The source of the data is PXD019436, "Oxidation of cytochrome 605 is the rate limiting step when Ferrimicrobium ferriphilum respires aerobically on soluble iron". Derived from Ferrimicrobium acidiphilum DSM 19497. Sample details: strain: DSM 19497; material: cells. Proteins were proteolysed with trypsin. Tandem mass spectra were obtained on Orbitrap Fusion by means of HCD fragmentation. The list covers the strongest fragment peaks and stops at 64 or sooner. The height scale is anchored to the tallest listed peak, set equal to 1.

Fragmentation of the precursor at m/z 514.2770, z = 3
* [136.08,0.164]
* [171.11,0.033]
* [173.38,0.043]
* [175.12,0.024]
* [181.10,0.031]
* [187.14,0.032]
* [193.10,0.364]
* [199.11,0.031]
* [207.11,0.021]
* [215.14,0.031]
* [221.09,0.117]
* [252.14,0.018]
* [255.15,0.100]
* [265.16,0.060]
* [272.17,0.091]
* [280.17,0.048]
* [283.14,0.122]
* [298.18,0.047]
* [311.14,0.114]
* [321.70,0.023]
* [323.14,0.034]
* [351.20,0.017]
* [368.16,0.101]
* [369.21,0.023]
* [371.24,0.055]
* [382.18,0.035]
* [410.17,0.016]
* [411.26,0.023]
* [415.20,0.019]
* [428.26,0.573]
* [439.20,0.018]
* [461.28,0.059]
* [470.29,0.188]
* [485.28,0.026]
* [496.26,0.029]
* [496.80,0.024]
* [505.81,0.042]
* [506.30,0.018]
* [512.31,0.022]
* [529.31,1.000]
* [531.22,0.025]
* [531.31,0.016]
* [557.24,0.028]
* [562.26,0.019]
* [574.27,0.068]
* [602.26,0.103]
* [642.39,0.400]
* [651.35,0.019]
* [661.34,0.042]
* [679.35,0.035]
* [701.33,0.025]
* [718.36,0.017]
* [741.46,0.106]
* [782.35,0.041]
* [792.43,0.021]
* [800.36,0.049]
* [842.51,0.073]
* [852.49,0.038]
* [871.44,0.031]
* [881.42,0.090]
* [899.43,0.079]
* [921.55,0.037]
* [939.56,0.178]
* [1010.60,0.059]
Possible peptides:
1) GYFYAPTVITGVPR (confidence 99%)
PTMs: none
Elemental formula: C74H109N17O19
Calculated mass: 1539.8086 Da
Bonds covered: 12 of 13
Protein: Succinate-semialdehyde dehydrogenase [NADP(+)] GabD (gabD2, A0A0D8FTL2)
Location: 371-384
Species: Ferrimicrobium acidiphilum
Residues whose order the peaks leave open: G1-Y2
Assignments: {"y1 +R": 175.12, "y2 +P": 272.17, "y3 +V": 371.24, "y4 +G": 428.26, "y5 +T": 529.31, "y5²⁺": 265.16, "y6 +I": 642.39, "y6²⁺": 321.70, "y7 +V": 741.46, "y8 +T": 842.51, "y9 +P": 939.56, "y9²⁺": 470.29, "y10 +A": 1010.60, "y10²⁺": 505.81, "b2 +GY": 221.09, "b3 +F": 368.16, "b4 +Y": 531.22, "b5 +A": 602.26, "b7 +PT": 800.36, "b8 +V": 899.43, "y2-NH3": 255.15, "y9-H2O": 921.55, "y9-H2O²⁺": 461.28, "y10-H2O²⁺": 496.80, "b7-H2O": 782.35, "b8-H2O": 881.42, "a2": 193.10, "a5": 574.27, "a8": 871.44, "int(PT-CO)": 171.11, "int(PT-H2O)": 181.10, "int(IT-CO)": 187.14, "int(PT)": 199.11, "int(IT)": 215.14, "int(PTV-H2O)": 280.17, "int(YF-CO)": 283.14, "int(PTV)": 298.18, "int(YF)": 311.14, "int(APTV)": 369.21, "int(FYA)": 382.18, "int(PTVI)": 411.26, "int(PTVIT)": 512.31, "Imm-Y": 136.08}